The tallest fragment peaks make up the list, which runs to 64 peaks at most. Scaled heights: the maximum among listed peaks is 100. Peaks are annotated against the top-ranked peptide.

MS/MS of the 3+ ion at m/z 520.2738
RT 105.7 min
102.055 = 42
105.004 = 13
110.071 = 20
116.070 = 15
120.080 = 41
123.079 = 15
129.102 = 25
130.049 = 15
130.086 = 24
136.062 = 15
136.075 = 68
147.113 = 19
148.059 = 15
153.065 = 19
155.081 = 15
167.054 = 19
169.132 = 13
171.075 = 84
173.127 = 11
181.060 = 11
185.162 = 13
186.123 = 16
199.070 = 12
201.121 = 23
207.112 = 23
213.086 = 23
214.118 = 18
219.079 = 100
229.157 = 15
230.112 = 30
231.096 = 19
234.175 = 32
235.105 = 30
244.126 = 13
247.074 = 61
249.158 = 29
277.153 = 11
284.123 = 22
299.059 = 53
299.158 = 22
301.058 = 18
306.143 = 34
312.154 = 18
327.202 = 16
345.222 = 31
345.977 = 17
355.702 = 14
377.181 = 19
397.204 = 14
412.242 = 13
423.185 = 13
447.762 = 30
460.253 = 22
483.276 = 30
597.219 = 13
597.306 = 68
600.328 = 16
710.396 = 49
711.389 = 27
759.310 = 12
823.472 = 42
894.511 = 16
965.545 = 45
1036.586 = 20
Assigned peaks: 345.22 y3 | 460.25 y4 | 597.31 y5 | 299.16 y5(2+) | 710.40 y6 | 355.70 y6(2+) | 823.47 y7 | 412.24 y7(2+) | 894.51 y8 | 447.76 y8(2+) | 965.55 y9 | 483.28 y9(2+) | 1036.59 y10 | 600.33 y11(2+) | 247.07 b2 | 219.08 a2 | 207.11 int YA-CO | 214.12 int AAA | 235.11 int YA | 249.16 int IY-CO | 277.15 int IY | 306.14 int YAA | 327.20 int AAAL | 377.18 int YAAA | 110.07 imm H | 136.08 imm Y
Best hit: DMIYAAALLHDIGR - very strong, 99%
Modified residues: none; Chemical formula: C69H111N19O20S; Precursor mass error: +1.4 ppm; Explained intensity: 51%; Cleavages seen: 10 of 13; Protein match: HD domain-containing protein (GXM18_20890, A0ABX6JGP0); Position in protein: 58-71; Taxon: Blautia producta; Neutral mass: 1557.800 Da

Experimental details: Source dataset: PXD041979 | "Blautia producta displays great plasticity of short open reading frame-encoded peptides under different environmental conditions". Species sampled: Blautia producta ATCC 27340 = DSM 2950. Sample details: strain: DSM 2950; genome: CP039126; material: cells; time: exponential phase; medium: YCFA; extract: low-molecular-weight fraction, basic depletion (ACN/TEAB). Digestion of the proteins employed trypsin. These are HCD spectra.